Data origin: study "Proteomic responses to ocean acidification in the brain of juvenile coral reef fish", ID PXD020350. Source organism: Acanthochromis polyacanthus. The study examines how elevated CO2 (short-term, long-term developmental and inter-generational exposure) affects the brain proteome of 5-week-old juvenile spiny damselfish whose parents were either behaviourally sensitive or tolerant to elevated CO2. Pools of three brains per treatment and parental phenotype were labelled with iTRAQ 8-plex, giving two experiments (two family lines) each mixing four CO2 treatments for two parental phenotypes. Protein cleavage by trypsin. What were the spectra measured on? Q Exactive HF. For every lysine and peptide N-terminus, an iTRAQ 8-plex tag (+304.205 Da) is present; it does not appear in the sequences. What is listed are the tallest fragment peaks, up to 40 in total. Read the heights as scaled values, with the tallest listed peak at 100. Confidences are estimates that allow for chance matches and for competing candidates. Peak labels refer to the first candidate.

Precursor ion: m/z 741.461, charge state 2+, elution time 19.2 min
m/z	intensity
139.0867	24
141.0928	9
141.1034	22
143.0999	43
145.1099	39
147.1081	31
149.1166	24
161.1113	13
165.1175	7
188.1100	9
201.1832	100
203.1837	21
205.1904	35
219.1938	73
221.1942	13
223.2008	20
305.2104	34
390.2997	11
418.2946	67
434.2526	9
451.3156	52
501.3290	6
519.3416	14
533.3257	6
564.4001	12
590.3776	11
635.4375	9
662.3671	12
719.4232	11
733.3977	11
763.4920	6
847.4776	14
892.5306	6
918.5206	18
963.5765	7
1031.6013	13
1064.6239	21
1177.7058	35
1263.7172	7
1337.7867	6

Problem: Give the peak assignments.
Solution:
451.3156  y1
564.4001  y2
635.4375  y3
763.4920  y4
892.5306  y5
963.5765  y6
1064.6239  y7
418.2946  b1
519.3416  b2
590.3776  b3
719.4232  b4
847.4776  b5
918.5206  b6
1031.6013  b7
501.3290  b2-H2O
390.2997  a1
305.2104  cleaved tag

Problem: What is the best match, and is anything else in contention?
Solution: ITAEQALK 99%

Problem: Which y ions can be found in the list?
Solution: y1, y2, y3, y4, y5, y6 and y7.

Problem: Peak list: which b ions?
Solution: b1, b2, b3, b4, b5, b6 and b7.